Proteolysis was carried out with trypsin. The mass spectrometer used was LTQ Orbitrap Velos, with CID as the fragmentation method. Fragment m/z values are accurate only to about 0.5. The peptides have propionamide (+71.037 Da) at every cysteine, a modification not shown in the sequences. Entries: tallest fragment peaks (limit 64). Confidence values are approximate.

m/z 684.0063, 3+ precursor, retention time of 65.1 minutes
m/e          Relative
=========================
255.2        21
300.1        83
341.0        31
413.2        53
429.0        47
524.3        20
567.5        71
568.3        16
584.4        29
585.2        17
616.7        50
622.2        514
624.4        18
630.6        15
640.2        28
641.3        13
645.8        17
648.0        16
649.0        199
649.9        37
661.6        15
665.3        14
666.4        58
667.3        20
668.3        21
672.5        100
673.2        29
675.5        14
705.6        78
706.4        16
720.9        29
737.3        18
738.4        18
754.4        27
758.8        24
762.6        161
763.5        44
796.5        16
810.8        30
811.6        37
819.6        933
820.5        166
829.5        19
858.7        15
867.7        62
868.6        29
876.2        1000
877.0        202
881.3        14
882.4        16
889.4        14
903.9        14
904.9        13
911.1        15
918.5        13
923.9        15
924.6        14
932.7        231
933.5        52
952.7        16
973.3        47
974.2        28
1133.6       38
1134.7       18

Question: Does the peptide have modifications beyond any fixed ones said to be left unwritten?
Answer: No.

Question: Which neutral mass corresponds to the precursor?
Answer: 2048.997 Da, which is the difference m/z − 1.00728 multiplied by 3.

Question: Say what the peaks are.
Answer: [(300.1, "b3"), (413.2, "b4"), (567.5, "y10²⁺"), (584.4, "y15³⁺"), (622.2, "y16³⁺"), (649.0, "y11²⁺"), (668.3, "b12²⁺"), (705.6, "y12²⁺"), (754.4, "b7"), (762.6, "y13²⁺"), (819.6, "y14²⁺"), (876.2, "y15²⁺"), (932.7, "y16²⁺"), (1133.6, "y10"), (1134.7, "y10 iso1")]

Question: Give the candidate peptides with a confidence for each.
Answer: DALLNNLYPFSSGSHWTK, probability 99%

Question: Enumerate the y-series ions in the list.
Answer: y10, y11, y12, y13, y14, y15 and y16.